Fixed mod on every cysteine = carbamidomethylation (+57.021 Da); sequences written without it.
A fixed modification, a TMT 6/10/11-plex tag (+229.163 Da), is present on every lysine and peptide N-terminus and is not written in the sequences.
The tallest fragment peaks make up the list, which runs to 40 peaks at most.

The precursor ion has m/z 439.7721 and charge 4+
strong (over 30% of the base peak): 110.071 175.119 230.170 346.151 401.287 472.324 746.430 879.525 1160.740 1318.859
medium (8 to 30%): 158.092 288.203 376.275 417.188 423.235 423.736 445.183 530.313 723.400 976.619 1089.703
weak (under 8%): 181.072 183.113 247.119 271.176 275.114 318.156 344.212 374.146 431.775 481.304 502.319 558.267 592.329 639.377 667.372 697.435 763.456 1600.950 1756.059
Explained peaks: 376.275 = y(1); 976.619 = y(4); 1089.703 = y(5); 530.313 = b(4); 667.372 = b(5); 502.319 = a(4); 639.377 = a(5); 1756.059 = p; 110.071 = imm H; 230.170 = whole tag
Best match: VGGSHLKENK
Posterior probability: 65%
Precursor neutral mass: 1755.059 Da

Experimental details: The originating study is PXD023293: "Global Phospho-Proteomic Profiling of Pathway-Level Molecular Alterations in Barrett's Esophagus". The origin of the sample is Homo sapiens. Experimental condition: material: esophageal biopsy; multiplexed: Barrett's esophagus, paired adjacent normal and non-Barrett's control biopsies. Digestion enzyme: trypsin. For these measurements the instrument was Q Exactive HF-X. These are deconvoluted peaks, so an ion of higher charge, the precursor included, can appear at its 1+ m/z.